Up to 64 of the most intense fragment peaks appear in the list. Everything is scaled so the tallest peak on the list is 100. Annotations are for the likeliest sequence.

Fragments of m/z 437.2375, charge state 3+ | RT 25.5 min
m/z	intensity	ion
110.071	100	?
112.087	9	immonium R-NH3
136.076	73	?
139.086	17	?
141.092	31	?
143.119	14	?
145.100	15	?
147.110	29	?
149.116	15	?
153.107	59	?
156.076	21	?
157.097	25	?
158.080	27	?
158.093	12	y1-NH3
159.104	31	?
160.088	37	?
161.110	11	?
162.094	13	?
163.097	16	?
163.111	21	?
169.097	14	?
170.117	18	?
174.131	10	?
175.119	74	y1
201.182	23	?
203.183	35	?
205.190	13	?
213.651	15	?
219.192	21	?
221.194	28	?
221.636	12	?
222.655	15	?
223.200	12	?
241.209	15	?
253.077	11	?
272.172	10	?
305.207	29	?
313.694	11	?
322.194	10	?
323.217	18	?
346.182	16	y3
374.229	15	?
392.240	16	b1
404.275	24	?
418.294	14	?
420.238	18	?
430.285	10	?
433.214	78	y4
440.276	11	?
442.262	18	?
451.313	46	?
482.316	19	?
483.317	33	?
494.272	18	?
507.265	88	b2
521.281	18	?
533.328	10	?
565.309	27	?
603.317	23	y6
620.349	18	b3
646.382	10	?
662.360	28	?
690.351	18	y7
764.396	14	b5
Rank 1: [+304.2054]-SDLSGISGNR (almost certain)
Modifications: an iTRAQ 8-plex tag on the N-terminus
Molecular formula: C46[13C]7H92N17[15N]O20
Theoretical neutral mass: 1308.6940 Da
Precursor error: -2.6 ppm
Bond coverage: 8 of 9
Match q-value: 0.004

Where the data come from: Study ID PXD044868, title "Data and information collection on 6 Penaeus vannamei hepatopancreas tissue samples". The biological material was derived from Penaeus vannamei. Digestion enzyme: trypsin. The measurements were made on Q Exactive HF.